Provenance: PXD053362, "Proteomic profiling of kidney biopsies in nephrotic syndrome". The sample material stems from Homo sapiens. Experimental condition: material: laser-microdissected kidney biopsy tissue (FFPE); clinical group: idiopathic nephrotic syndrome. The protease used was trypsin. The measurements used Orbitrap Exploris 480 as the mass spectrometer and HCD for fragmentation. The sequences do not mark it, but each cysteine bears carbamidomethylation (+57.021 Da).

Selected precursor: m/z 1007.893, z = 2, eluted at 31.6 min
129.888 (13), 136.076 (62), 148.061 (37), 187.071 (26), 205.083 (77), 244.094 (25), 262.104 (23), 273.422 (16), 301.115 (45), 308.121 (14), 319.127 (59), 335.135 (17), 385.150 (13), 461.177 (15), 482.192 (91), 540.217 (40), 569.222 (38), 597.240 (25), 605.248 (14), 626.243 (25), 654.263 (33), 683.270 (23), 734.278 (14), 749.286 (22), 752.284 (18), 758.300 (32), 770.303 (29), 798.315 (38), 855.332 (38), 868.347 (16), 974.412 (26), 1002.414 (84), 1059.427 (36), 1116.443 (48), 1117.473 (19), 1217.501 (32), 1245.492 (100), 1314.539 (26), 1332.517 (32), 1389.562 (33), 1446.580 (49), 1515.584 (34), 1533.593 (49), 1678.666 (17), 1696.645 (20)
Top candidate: GGSGGSHGGGSGFGGESGGSYGGGE [99%]
Modifications: none; Theoretical neutral mass: 2013.7685 Da; Backbone bonds with an ion: 17 of 24; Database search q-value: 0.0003; Protein match: Keratin, type I cytoskeletal 9 (KRT9, P35527); Termini: one end was not made by the enzyme; Stretches of unproven order: G1-H7, G10-S11
Ion assignments:
immonium Y	136.076
y1	148.061
y2-18	187.071
y2	205.083
y3-18	244.094
y3	262.104
y4-18	301.115
y4	319.127
int. YGGG	335.135
b6-18	385.150
y5	482.192
b7	540.217
y6	569.222
b8	597.240
y7	626.243
b9	654.263
y8	683.270
y9-18	752.284
b20-18^2	758.300
y9	770.303
b11	798.315
b12	855.332
b22-18^2	868.347
a13	974.412
b13	1002.414
b14	1059.427
b15	1116.443
a16	1217.501
b16	1245.492
b17	1332.517
b18	1389.562
b19	1446.580
b20-18	1515.584
b20	1533.593
b21-18	1678.666
b21	1696.645